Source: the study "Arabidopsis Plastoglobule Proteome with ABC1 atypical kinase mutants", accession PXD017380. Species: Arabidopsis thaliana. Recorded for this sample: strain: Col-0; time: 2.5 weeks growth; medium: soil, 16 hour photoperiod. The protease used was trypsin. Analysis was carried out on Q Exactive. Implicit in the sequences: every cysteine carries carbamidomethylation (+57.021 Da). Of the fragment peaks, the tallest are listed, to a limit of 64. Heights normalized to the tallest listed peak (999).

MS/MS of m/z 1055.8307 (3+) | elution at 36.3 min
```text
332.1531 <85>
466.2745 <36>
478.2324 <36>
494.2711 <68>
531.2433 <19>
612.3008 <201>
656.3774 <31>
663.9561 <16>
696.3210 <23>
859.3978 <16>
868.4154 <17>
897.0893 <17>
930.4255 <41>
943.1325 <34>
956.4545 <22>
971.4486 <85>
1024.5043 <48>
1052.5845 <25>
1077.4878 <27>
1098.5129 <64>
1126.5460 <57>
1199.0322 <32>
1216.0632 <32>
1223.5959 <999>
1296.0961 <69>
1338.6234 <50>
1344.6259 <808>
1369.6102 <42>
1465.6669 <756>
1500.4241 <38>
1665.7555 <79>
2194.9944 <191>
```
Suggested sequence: YSVQPPGEIPYNGVYYDPPEEDKYAFK
Chance of being right: 90%
Could also be: -
Mods: none
Error: +1.5 ppm
Cleavages seen: 7 of 26
Measured neutral mass: 3164.470 Da
Residues the ladder does not order: Y1-Q4, P6-I9, P10-Y16, P19-D22, K23-K27
Annotation:
1223.60 y10
1344.63 y23 2+
612.30 y10 2+
2194.99 y18
1296.10 y22 2+
1126.55 y9
1338.62 y11
478.23 b4
656.38 y5
696.32 internal-PPEEDK